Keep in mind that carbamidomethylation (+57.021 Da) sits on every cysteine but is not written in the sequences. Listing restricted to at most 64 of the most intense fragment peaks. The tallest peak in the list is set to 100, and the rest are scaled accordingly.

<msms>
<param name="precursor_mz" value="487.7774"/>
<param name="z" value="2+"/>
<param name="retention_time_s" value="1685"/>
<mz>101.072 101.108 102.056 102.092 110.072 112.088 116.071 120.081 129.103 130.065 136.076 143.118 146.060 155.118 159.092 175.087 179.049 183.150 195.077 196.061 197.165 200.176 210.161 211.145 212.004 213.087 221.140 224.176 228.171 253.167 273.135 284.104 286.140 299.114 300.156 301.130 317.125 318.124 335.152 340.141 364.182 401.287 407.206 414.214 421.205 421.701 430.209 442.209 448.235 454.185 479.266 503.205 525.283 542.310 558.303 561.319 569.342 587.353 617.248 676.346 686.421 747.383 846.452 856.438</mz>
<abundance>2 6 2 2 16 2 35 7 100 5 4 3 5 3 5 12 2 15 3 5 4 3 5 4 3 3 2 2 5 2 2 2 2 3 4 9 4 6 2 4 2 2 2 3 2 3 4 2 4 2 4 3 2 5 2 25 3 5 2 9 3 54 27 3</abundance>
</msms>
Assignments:
| m/z | ion |
|---|---|
| 101.11 | a(1) |
| 112.09 | Imm-R-NH3 |
| 179.05 | y(1) |
| 200.18 | a(2) |
| 210.16 | b(2)-H2O |
| 211.15 | b(2)-NH3 |
| 228.17 | b(2) |
| 286.14 | int VAD |
| 300.16 | int ADL |
| 318.12 | y(2)-NH3 |
| 335.15 | y(2) |
| 448.24 | y(3) |
| 479.27 | parent-NH3²⁺ |
| 561.32 | y(4) |
| 676.35 | y(5) |
| 747.38 | y(6) |
| 846.45 | y(7) |
Best candidate: KVADLLRC, almost certain
Modifications: only the fixed ones | Elemental formula: C41H75N13O12S | Precursor mass error: +2.4 ppm | Cleavages seen: 7 of 7 | Cleavage: one end was not made by the enzyme

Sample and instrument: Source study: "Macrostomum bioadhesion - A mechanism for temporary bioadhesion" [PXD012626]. Species of origin: Macrostomum lignano. Sample conditions: strain: DV1; material: tail tissue; extract: deglycosylated. The sample was digested using Lys-N. Fragment spectra were generated by HCD and measured on Q Exactive.